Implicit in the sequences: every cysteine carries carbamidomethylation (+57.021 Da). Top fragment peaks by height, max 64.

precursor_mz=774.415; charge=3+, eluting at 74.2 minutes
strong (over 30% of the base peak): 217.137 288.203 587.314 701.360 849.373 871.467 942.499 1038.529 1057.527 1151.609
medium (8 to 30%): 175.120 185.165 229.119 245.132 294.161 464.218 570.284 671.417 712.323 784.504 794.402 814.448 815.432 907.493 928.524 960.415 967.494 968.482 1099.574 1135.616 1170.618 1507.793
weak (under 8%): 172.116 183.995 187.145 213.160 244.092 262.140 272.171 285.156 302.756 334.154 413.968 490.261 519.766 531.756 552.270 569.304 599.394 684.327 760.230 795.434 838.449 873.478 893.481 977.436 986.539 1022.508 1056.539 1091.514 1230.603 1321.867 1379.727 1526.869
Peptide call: MLLELTHEAIIDAGLNPSDLR
How sure: fairly high
PTMs: none; Monoisotopic mass: 2320.2097 Da; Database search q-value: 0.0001; Precursor neutral mass: 2320.223 Da
Identified fragments:
- 175.120: y1+
- 217.137: a2+
- 229.119: ID internal
- 244.092: DAG internal
- 245.132: b2+
- 285.156: y5-H2O++
- 288.203: y2+
- 294.161: y5++
- 490.261: y4+
- 519.766: b9++
- 569.304: y5-H2O+
- 570.284: y5-NH3+
- 587.314: y5+
- 684.327: y6-NH3+
- 701.360: y6+
- 814.448: y7+
- 838.449: b7+
- 871.467: y8+
- 907.493: b17-H2O++
- 942.499: y9+
- 967.494: b8+
- 1038.529: b9+
- 1057.527: y10+
- 1151.609: b10+
- 1170.618: y11+
- 1379.727: b12+
- 1507.793: b14+
Apparently also in the isolation window: KPEAIEFIGNMLQGNVDAMDK (3+), giving y2+ 262.140, y4+ 464.218, b7+ 815.432, y8+ 849.373, y9+ 977.436, b10+ 1099.574

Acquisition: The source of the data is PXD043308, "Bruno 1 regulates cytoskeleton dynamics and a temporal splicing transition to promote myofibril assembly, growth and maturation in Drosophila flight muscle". The analysed material came from Drosophila melanogaster. Sample details: material: flight muscle. Peptides were generated by digestion with trypsin. Setup: Q Exactive HF, HCD.